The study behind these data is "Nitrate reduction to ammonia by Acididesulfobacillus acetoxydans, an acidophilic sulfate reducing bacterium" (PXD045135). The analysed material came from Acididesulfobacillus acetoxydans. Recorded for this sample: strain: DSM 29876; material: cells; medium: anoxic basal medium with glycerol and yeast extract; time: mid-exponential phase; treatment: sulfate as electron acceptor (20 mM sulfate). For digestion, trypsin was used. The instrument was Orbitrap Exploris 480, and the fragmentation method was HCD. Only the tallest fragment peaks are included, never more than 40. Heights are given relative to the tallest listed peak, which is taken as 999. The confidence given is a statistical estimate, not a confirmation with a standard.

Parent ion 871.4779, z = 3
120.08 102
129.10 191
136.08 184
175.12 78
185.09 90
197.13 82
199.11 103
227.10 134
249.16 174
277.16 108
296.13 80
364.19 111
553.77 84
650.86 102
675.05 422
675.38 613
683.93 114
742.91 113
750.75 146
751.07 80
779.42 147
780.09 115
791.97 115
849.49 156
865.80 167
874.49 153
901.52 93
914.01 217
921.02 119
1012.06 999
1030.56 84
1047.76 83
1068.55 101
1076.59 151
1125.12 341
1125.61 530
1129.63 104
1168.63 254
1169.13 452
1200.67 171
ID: IYSPEPVEDTDVLIVGERIAALGR
Assignment confidence: probable
PTMs: none
Molecular formula: C116H190N30O38
Error: +10.0 ppm
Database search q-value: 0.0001
From protein: Isoaspartyl dipeptidase (DEACI_2068, A0A8S0WFW3)
Residues: 10-33
Taxon: Acididesulfobacillus acetoxydans
Measured neutral mass: 2611.412 Da
Order taken from the database: I1-Y2, P6-V7, T10-D11, V12-G23
Fragment matches: y1 at 175.12, y13²⁺ at 683.93, y15²⁺ at 791.97, y16²⁺ at 849.49, y17²⁺ at 914.01, y19²⁺ at 1012.06, y20²⁺ at 1076.59, y21²⁺ at 1125.12, y22²⁺ at 1168.63, y22³⁺ at 779.42, b2 at 277.16, b3 at 364.19, a2 at 249.16, parent-NH3³⁺ at 865.80, internal-SP at 185.09, internal-PV at 197.13, internal-PE-CO at 199.11, internal-PE at 227.10, Imm-Y at 136.08, y22²⁺+i at 1169.13
Probably mixed in: GSLTKELHPSIHLAVEDGQILVTR/3 at m/z 871.82, with y8 at 901.52, y9 at 1030.56, y10 at 1129.63, y11 at 1200.67